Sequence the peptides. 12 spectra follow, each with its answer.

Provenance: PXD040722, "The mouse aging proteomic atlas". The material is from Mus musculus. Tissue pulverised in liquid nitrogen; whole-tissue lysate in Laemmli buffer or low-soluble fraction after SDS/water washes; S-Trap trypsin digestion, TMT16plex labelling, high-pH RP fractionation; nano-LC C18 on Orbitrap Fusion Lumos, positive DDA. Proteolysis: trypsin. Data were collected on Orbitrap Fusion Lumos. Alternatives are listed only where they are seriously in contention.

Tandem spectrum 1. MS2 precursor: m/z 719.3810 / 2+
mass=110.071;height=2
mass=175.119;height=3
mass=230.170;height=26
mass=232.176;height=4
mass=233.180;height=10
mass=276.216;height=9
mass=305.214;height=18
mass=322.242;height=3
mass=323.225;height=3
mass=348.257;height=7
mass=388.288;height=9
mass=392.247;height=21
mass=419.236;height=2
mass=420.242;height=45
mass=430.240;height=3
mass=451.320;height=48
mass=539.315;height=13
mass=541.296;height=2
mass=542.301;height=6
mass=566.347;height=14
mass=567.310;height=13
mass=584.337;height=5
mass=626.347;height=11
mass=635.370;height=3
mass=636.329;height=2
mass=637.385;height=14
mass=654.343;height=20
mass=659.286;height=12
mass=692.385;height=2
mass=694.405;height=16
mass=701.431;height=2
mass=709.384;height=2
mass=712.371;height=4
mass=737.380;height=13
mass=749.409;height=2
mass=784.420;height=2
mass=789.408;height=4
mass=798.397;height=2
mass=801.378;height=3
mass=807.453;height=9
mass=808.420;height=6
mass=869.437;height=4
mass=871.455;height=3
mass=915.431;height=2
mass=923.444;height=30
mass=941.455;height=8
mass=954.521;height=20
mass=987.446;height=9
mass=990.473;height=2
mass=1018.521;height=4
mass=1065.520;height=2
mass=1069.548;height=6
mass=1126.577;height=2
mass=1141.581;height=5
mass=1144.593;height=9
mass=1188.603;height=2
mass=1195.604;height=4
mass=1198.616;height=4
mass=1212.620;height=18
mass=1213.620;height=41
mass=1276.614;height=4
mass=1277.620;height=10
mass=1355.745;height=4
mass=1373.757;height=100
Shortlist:
* [TMTpro]-DFSM[Oxidation]ADK[TMTpro] 99%
Modified residues: a TMTpro tag on the N-terminus, oxidation on M4 and a TMTpro tag on K7; Species: Mus musculus; Stretches of unproven order: none
Peak assignments:
mz,ion
305.214,intact tag
392.247,a1
420.242,b1
451.320,y1
539.315,a2
566.347,y2
567.310,b2
626.347,a3
636.329,b3-H2O
637.385,y3
654.343,b3
737.380,b4-CH4SO
784.420,y4
801.378,b4
807.453,y5-CH4SO
808.420,b5-CH4SO
871.455,y5
923.444,b6-CH4SO
954.521,y6-CH4SO
987.446,b6
1018.521,y6

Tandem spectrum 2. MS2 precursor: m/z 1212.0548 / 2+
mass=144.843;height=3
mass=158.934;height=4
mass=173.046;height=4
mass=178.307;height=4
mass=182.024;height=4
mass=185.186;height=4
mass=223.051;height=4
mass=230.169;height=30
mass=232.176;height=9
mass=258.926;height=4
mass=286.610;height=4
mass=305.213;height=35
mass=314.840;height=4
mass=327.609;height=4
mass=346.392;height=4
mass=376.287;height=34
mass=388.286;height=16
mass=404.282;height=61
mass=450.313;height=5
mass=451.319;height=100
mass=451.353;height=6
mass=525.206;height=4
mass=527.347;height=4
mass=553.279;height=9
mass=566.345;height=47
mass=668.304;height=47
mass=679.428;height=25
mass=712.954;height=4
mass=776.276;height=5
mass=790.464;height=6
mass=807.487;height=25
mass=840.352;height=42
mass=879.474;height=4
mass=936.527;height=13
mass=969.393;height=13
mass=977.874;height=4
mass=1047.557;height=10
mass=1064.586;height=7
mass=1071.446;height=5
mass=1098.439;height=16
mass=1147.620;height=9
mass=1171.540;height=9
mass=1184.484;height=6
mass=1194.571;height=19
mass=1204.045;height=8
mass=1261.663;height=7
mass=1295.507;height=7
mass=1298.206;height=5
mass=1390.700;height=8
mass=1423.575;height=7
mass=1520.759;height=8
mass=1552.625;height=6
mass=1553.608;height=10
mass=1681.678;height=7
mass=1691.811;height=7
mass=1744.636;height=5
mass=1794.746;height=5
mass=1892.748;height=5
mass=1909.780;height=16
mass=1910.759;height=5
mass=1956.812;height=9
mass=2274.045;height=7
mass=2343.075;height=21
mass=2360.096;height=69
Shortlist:
* [+304.2071]-VC[+45.9877]DGDEENM[+15.9949]QEQLDK[+304.2071] 90%
Species: Mus musculus
Peak assignments:
mz,ion
305.213,intact tag
376.287,a1
404.282,b1
451.319,y1
553.279,b2
566.345,y2
668.304,b3
679.428,y3
790.464,y4-NH3
807.487,y4
840.352,b5
936.527,y5
969.393,b6
1047.557,y6-NH3
1064.586,y6
1098.439,b7
1147.620,y7-CH4SO
1261.663,y8-CH4SO
1295.507,b9-CH4SO
1390.700,y9-CH4SO
1423.575,b10-CH4SO
1552.625,b11-CH4SO

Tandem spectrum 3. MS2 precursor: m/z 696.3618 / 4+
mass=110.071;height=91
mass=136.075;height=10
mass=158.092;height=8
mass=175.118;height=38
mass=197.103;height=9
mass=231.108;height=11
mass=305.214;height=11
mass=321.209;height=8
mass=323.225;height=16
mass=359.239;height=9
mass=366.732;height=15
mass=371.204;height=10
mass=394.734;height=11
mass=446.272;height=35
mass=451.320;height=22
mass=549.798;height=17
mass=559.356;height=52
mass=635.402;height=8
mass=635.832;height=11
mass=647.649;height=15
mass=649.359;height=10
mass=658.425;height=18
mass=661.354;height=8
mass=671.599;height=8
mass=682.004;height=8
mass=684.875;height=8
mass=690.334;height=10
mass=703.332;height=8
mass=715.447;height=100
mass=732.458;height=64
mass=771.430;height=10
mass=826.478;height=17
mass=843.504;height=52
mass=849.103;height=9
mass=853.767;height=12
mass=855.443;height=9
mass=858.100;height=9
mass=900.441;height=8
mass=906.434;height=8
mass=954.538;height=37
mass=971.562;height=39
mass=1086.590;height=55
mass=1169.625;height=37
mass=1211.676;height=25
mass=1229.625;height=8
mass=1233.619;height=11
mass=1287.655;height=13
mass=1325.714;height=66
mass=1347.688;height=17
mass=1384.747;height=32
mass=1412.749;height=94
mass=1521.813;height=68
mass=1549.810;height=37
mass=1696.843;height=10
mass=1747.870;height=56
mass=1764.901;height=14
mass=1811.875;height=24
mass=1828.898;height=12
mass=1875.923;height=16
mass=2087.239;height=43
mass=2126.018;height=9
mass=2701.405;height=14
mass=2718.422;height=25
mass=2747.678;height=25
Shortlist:
* [TMTpro]-TRPEFYLNSHM[Oxidation]DQQGVISAIR 99%
Modified residues: a TMTpro tag on the N-terminus and oxidation on M11; Species: Mus musculus; Stretches of unproven order: T1-E4, F5-Y6, A19-I20
Peak assignments:
mz,ion
110.071,immonium H
136.075,immonium Y
158.092,y1-NH3
175.118,y1
305.214,intact tag
321.209,b3-H2O^2+
359.239,y3
394.734,b4^2+
446.272,y4
549.798,b6^2+
559.356,y5
658.425,y6
715.447,y7
771.430,b4-NH3
826.478,y8-NH3
843.504,y8
906.434,b12^2+
954.538,y9-NH3
971.562,y9
1086.590,y10
1169.625,y11-CH4SO
1211.676,b7
1233.619,y11
1325.714,b8
1384.747,a9
1412.749,b9
1521.813,a10
1549.810,b10
1696.843,b11
1747.870,b12-CH4SO
1811.875,b12
1875.923,b13-CH4SO

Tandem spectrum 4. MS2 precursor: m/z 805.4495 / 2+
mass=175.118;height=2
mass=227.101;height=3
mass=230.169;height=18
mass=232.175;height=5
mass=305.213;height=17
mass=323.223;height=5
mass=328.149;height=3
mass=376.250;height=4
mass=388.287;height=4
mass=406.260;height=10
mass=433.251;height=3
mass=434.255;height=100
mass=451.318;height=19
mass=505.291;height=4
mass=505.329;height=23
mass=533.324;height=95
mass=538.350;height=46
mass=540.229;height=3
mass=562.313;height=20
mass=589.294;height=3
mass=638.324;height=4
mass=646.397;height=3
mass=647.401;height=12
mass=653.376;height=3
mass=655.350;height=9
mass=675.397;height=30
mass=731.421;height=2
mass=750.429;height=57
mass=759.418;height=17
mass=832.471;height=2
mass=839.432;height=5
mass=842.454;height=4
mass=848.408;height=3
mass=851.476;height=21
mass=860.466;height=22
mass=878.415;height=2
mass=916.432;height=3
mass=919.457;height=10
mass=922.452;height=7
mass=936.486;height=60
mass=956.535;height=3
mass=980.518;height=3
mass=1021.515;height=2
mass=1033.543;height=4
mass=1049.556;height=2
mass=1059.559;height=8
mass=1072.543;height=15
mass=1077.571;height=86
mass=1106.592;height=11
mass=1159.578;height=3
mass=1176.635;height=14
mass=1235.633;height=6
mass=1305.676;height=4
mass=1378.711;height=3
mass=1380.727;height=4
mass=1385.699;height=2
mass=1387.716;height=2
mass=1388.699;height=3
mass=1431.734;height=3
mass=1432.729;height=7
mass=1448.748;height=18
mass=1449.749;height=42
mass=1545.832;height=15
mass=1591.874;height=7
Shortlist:
* [TMTpro]-EVPETPDSK[TMTpro] 99%
Modified residues: a TMTpro tag on the N-terminus and a TMTpro tag on K9; Species: Mus musculus; Stretches of unproven order: none
Peak assignments:
mz,ion
227.101,internal PE
305.213,intact tag
328.149,internal PET
406.260,a1
434.255,b1
451.318,y1
505.329,a2
533.324,b2
538.350,y2
540.229,internal PETPD
653.376,y3
731.421,a4
750.429,y4
759.418,b4
832.471,a5
842.454,b5-H2O
851.476,y5
860.466,b5
980.518,y6
1059.559,y7-H2O
1072.543,b7
1077.571,y7
1159.578,b8
1176.635,y8

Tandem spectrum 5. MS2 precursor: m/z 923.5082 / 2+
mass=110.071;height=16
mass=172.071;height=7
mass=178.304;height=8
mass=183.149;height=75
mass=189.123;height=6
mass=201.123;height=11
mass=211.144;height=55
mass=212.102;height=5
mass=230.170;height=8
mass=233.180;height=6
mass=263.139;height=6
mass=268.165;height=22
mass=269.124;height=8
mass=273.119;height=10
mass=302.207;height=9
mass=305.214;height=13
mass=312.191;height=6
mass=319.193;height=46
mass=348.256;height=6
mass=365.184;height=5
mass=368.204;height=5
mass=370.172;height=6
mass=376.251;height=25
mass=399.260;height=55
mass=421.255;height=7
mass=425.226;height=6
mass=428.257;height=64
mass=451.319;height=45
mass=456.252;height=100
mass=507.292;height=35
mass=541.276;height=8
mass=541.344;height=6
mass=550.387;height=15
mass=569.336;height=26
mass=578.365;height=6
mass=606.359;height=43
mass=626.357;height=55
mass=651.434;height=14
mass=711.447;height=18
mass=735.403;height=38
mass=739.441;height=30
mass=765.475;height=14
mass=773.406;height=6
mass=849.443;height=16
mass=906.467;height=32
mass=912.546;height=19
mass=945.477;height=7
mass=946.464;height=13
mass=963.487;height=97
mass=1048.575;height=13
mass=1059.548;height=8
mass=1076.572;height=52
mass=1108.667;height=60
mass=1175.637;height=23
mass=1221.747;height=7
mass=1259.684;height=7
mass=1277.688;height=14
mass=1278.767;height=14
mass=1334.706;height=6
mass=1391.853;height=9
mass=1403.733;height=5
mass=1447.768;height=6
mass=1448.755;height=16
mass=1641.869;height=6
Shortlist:
* [TMTpro]-AMVENGGLVTGNPLGI 99%
Modified residues: a TMTpro tag on the N-terminus; Species: Mus musculus; Stretches of unproven order: T10-N12, G15-I16
Peak assignments:
mz,ion
189.123,y2
268.165,internal PLG
269.124,internal GNP
273.119,internal TGN
302.207,y3
305.214,intact tag
348.256,a1
370.172,internal TGNP
376.251,b1
399.260,y4
507.292,b2
578.365,a3
606.359,b3
735.403,b4
849.443,b5
906.467,b6
945.477,b7-H2O
946.464,b7-NH3
963.487,b7
1048.575,a8
1059.548,b8-NH3
1076.572,b8
1175.637,b9

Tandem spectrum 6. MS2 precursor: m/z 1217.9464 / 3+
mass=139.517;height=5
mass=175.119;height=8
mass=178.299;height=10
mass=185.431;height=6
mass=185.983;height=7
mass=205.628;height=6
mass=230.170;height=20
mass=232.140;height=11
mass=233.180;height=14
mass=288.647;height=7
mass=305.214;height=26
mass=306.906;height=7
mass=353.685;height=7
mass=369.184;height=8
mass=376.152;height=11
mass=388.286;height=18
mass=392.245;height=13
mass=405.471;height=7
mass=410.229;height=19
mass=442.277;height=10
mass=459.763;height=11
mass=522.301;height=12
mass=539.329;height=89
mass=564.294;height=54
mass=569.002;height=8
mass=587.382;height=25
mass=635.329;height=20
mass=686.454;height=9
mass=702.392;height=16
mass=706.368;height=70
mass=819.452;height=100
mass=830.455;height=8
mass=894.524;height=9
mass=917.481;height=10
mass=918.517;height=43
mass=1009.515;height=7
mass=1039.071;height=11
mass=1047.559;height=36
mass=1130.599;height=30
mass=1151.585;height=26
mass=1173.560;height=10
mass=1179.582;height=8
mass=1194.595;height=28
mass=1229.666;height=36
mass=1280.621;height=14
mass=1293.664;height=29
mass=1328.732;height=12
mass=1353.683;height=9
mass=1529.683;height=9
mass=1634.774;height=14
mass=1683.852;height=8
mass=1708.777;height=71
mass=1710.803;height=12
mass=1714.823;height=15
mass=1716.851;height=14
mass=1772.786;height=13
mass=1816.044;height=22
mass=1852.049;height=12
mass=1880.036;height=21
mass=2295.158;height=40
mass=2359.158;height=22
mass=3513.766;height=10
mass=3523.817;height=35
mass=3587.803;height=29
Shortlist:
* [+304.2071]-SGDAAIVEM[+15.9949]VPGK[+304.2071]PM[+15.9949]C[+45.9877]VESFSQYPPLGR 90%
Species: Mus musculus
Peak assignments:
mz,ion
175.119,y1
232.140,y2
305.214,intact tag
376.152,internal VEM[+15.9949]
392.245,b1
442.277,y4
522.301,y5-NH3
539.329,y5
564.294,b3
587.382,internal PGK[+304.2071]
635.329,b4
686.454,internal VPGK[+304.2071]
702.392,y6
706.368,b5
819.452,b6
830.455,y7
917.481,y8
918.517,b7
1047.559,b8
1130.599,b9-CH4SO
1151.585,y10
1194.595,b9
1229.666,b10-CH4SO
1280.621,y11
1293.664,b10
1708.777,y15-CH4SO
1772.786,y15
1816.044,b13-CH4SO
1852.049,a13
1880.036,b13
2295.158,y18-CH4SO
2359.158,y18

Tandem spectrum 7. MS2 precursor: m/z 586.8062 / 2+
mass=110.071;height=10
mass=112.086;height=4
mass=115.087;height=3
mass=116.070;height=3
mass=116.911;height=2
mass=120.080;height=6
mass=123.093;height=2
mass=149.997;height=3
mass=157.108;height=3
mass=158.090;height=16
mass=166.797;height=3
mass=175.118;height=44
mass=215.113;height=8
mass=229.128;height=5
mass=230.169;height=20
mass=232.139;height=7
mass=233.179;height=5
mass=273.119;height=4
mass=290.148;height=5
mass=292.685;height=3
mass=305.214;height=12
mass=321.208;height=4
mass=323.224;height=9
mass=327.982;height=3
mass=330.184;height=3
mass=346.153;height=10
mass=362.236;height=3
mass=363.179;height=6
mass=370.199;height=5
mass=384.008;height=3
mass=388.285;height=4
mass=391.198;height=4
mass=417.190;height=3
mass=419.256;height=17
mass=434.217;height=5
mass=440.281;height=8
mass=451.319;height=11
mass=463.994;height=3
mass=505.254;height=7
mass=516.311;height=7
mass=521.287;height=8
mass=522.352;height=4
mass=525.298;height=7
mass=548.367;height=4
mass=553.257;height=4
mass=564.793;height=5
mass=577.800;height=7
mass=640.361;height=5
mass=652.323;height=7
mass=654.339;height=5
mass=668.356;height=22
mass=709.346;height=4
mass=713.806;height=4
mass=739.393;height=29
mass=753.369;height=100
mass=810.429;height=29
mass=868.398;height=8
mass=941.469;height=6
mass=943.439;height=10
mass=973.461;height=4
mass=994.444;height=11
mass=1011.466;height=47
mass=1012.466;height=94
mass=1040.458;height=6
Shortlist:
* [TMTpro]-DTFAAMGR 99%
Modified residues: a TMTpro tag on the N-terminus; Stretches of unproven order: none
Peak assignments:
mz,ion
112.086,immonium R-NH3
120.080,immonium F
157.108,y1-H2O
158.090,y1-NH3
175.118,y1
215.113,y2-NH3
232.139,y2
290.148,internal FAA
305.214,intact tag
346.153,y3-NH3
363.179,y3
391.198,internal TFAA
417.190,y4-NH3
434.217,y4
505.254,y5
521.287,b2
577.800,prec-H2O^2+
640.361,a3
652.323,y6
668.356,b3
739.393,b4
753.369,y7
810.429,b5
941.469,b6

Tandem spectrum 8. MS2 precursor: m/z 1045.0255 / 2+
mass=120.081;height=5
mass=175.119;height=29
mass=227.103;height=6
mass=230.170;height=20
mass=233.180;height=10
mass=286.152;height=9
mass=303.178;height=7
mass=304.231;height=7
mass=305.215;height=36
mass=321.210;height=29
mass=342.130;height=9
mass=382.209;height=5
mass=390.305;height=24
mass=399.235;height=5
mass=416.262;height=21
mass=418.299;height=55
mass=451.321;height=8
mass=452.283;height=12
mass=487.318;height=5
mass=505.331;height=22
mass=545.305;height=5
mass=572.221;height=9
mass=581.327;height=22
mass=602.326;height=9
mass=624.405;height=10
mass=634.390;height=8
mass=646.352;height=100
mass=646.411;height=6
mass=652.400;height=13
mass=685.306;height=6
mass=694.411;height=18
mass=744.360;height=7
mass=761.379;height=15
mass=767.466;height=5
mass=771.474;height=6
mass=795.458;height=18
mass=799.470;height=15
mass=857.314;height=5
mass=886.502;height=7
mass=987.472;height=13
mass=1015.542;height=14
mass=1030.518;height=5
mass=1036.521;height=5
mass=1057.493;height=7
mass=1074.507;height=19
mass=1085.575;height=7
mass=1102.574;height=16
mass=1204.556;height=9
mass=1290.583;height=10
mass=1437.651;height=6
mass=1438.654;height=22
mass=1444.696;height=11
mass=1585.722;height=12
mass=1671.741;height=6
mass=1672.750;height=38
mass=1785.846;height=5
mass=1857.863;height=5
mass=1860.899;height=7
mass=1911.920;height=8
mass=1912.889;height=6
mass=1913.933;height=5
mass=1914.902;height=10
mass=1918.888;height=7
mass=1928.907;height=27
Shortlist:
* [TMTpro]-LSFFSESPEDTELQR 99%
Modified residues: a TMTpro tag on the N-terminus; Species: Mus musculus; Stretches of unproven order: P8-E9
Peak assignments:
mz,ion
120.081,immonium F
175.119,y1
227.103,internal PE
286.152,y2-NH3
303.178,y2
305.215,intact tag
342.130,internal PED
390.305,a1
399.235,y3-NH3
416.262,y3
418.299,b1
487.318,b2-H2O
505.331,b2
545.305,y4
572.221,internal PEDTE
624.405,a3
634.390,b3-H2O
646.352,y5
652.400,b3
685.306,internal PEDTEL
744.360,y6-NH3
761.379,y6
771.474,a4
799.470,b4
886.502,b5
987.472,y8
1015.542,b6
1036.521,prec-NH3^2+
1074.507,y9
1102.574,b7
1290.583,y11
1437.651,y12
1671.741,y14

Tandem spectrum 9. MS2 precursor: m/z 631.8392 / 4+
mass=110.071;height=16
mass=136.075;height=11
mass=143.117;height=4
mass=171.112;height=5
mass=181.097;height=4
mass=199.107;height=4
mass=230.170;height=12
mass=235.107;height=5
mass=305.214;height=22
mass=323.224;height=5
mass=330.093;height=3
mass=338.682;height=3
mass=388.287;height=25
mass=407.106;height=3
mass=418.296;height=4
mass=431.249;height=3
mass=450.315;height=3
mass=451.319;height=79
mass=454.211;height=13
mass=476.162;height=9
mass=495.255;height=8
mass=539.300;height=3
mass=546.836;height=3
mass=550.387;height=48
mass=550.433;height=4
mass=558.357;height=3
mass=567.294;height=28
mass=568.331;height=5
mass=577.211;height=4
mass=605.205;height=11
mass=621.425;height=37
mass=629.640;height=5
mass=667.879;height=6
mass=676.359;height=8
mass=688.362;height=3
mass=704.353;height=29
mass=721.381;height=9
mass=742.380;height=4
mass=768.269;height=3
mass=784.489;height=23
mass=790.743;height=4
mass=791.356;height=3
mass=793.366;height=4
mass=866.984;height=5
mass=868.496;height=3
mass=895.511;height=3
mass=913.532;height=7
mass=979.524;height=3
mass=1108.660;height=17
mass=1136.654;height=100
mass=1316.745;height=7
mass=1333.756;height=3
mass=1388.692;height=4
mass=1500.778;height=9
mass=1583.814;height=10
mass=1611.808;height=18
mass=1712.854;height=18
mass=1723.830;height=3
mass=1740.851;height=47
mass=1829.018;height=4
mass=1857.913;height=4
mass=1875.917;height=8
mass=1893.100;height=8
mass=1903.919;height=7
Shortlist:
* [+304.2071]-C[+45.9877]IHK[+304.2071]PTC[+45.9877]QEYAVK[+304.2071] 90%
Species: Mus musculus
Peak assignments:
mz,ion
110.071,immonium H
136.075,immonium Y
143.117,internal AV-CO
171.112,internal AV
181.097,internal PT-H2O
199.107,internal PT
235.107,internal YA
305.214,intact tag
407.106,internal C[+45.9877]QE
451.319,y1
454.211,b1
476.162,internal PTC[+45.9877]Q
495.255,b7^3+
539.300,a2
550.387,y2
567.294,b2
605.205,internal PTC[+45.9877]QE
621.425,y3
667.879,b6^2+
676.359,a3
704.353,b3
742.380,b7^2+
768.269,internal PTC[+45.9877]QEY
784.489,y4
895.511,y5-H2O
913.532,y5
979.524,y11^2+
1108.660,a4
1136.654,b4
1316.745,b6-H2O
1388.692,y9
1583.814,a8
1611.808,b8
1712.854,a9
1723.830,b9-NH3
1740.851,b9
1875.917,a10
1903.919,b10

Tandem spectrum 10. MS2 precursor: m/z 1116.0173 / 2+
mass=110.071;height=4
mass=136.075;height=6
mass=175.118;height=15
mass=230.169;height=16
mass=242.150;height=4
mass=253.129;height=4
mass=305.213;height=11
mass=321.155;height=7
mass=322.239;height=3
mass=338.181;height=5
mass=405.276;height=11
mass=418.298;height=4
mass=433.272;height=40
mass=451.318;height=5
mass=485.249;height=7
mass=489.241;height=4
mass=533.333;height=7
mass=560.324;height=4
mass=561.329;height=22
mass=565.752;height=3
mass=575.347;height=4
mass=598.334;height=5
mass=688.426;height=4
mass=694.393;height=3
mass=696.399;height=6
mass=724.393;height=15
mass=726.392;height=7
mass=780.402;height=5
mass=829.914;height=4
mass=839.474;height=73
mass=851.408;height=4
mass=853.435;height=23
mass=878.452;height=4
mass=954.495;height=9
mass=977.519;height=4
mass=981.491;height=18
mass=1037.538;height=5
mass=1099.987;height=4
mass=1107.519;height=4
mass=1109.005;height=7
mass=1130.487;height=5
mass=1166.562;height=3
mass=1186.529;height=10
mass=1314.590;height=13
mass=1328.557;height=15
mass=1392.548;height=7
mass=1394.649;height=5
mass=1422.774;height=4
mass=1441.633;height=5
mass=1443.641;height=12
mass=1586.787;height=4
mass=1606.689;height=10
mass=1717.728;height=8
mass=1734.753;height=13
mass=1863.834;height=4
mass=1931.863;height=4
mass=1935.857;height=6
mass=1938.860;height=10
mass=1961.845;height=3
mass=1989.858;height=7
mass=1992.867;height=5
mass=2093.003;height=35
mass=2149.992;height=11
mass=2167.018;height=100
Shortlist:
* [+304.2071]-QQYEQC[+45.9877]M[+15.9949]DLQLFYR 90%
Species: Mus musculus
Peak assignments:
mz,ion
136.075,immonium Y
175.118,y1
242.150,internal LQ
305.213,intact tag
321.155,y2-NH3
338.181,y2
405.276,a1
433.272,b1
485.249,y3
533.333,a2
561.329,b2
598.334,y4
696.399,a3
724.393,b3
726.392,y5
839.474,y6
853.435,b4
954.495,y7
981.491,b5
1037.538,y8-CH4SO
1130.487,b6
1186.529,y9-CH4SO
1314.590,y10-CH4SO
1328.557,b8-CH4SO
1392.548,b8
1441.633,b9-CH4SO
1443.641,y11-CH4SO
1606.689,y12-CH4SO
1734.753,y13-CH4SO

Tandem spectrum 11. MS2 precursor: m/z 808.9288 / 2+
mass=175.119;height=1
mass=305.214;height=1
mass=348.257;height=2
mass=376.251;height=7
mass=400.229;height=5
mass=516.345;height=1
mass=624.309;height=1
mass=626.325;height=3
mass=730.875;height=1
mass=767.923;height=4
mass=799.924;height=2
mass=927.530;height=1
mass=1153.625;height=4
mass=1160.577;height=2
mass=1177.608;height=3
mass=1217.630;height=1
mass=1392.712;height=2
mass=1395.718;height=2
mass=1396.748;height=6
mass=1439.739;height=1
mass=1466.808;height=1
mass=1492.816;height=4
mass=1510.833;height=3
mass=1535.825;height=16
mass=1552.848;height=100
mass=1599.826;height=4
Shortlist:
* [TMTpro]-APQSM[Oxidation]RPEAGPR 90%
Modified residues: a TMTpro tag on the N-terminus and oxidation on M5; Species: Mus musculus; Stretches of unproven order: P2-R6, P7-E8, A9-P11
Peak assignments:
mz,ion
175.119,y1
305.214,intact tag
348.257,a1
376.251,b1
400.229,y4
626.325,y6
799.924,prec-H2O^2+
927.530,b6-CH4SO
1153.625,b8-CH4SO
1177.608,y11-CH4SO
1217.630,b8

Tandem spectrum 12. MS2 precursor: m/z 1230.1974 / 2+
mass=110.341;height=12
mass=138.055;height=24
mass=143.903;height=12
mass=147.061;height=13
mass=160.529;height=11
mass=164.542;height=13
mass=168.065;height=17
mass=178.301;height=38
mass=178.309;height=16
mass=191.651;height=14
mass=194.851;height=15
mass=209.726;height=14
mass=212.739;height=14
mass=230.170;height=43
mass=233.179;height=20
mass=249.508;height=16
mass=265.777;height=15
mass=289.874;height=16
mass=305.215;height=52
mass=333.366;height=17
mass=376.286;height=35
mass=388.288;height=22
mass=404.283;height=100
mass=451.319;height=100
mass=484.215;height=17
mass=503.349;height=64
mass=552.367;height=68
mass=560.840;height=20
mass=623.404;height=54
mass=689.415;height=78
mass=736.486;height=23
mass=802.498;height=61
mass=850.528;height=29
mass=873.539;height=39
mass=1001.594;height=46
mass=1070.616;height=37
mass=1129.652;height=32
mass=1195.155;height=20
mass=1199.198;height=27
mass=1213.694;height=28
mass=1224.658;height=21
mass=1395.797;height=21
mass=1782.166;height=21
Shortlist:
* [TMTpro]-VVGELAQQM[Oxidation]IGYNLATK[TMTpro] 99%
Modified residues: a TMTpro tag on the N-terminus, oxidation on M9 and a TMTpro tag on K17; Species: Mus musculus; Stretches of unproven order: G3-E4, M9-I10, G11-Y12
Peak assignments:
mz,ion
305.215,intact tag
376.286,a1
404.283,b1
451.319,y1
503.349,b2
552.367,y2
623.404,y3
689.415,b4
736.486,y4
802.498,b5
850.528,y5
873.539,b6
1001.594,b7
1070.616,y7
1129.652,b8